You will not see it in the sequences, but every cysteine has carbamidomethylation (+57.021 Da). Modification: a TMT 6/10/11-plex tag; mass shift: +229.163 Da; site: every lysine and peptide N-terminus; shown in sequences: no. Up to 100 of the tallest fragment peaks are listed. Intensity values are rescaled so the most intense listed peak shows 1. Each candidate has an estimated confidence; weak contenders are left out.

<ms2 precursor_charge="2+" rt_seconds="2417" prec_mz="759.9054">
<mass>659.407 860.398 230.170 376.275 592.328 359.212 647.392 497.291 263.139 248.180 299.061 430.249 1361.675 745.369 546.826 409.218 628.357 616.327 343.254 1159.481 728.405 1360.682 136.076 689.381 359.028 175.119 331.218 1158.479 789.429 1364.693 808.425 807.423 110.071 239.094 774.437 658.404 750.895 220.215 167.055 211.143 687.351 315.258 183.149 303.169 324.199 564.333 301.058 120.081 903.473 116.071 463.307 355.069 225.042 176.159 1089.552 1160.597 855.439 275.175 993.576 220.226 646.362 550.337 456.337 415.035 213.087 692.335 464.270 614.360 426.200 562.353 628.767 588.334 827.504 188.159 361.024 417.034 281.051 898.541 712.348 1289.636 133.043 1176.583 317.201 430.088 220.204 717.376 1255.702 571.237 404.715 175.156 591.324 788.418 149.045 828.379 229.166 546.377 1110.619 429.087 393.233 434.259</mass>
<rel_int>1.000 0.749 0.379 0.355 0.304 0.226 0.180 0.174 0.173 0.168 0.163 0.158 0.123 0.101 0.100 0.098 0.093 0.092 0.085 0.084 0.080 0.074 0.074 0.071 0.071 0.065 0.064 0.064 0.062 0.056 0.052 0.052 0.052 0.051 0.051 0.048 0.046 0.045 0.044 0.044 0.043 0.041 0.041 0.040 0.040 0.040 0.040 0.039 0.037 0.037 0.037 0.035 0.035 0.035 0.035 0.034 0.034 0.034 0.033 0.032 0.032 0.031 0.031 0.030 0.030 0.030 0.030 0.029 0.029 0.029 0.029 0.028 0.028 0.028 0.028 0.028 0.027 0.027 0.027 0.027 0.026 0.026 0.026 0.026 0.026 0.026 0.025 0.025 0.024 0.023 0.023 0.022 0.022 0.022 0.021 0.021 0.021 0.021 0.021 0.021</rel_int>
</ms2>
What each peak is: 376.275 y_1 +K, 562.353 y_2 +W, 659.407 y_3 +P, 774.437 y_4 +D, 903.473 y_5 +E, 1089.552 y_6 +W, 1160.597 y_7 +A, 359.212 b_1 +E, 430.249 b_2 +A, 616.327 b_3 +W, 745.369 b_4 +E, 860.398 b_5 +D, 331.218 a_1, 588.334 a_3, 717.376 a_4, 750.895 parent-H2O²⁺, 230.170 cleaved tag
Proposed peptides: {"EAWEDPWK": "near certain"}
Elemental formula: C66[13C]8H105N13[15N]2O19; Error: +2.8 ppm; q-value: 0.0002; Protein match: ATP phosphoribosyltransferase (hisG, A0A6P1ZJL5); Residues: 195-202; Order not fixed by the main ion series: none
Probably mixed in: IILEEAPDYAR [z=2] - 175.119 y_1, 409.218 y_3, 456.337 b_2, 692.335 y_6, 827.504 b_5, 898.541 b_6, 1110.619 b_8, 1176.583 y_10

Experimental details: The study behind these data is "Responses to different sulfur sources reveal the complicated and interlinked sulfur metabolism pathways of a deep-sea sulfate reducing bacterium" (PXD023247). Origin (species): Oceanidesulfovibrio marinus. Experimental condition: run type: fraction series; strain: CS1; material: cells. Proteins were digested with trypsin. Instrument: Q Exactive Plus, HCD.